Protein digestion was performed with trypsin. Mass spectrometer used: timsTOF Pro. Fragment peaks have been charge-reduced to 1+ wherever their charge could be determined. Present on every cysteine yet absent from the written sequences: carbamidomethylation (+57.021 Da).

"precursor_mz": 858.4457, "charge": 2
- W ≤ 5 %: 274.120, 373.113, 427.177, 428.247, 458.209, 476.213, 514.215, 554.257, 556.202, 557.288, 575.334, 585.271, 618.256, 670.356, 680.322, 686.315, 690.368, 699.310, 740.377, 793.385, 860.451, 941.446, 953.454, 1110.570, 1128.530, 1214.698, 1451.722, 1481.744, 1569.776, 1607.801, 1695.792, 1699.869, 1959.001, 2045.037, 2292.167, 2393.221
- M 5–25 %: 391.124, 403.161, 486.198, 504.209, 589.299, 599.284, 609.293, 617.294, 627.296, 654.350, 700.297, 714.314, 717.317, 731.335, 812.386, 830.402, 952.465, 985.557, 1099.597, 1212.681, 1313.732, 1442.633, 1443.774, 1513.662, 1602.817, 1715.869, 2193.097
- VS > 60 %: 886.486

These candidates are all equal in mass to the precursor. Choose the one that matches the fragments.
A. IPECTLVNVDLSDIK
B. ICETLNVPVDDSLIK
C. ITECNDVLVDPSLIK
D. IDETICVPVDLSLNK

B, sequence ICETLNVPVDDSLIK. Number of matched b and y ions: 4 for A, 15 for B, 5 for C and 2 for D.

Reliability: 99%
Identified fragments: 274.120 (b2), 391.124 (int. CET), 403.161 (b3), 428.247 (int. TLNV), 476.213 (a4), 486.198 (b4-H2O), 504.209 (b4), 514.215 (int. PVDDS), 575.334 (y5), 589.299 (a5), 599.284 (b5-H2O), 617.294 (b5), 627.296 (int. PVDDSL), 690.368 (y6), 714.314 (b6-NH3), 731.335 (b6), 793.385 (y14-NH3++), 812.386 (b7-H2O), 830.402 (b7), 886.486 (y8), 985.557 (y9), 1099.597 (y10), 1212.681 (y11), 1313.732 (y12), 1569.776 (b14), 1602.817 (y14)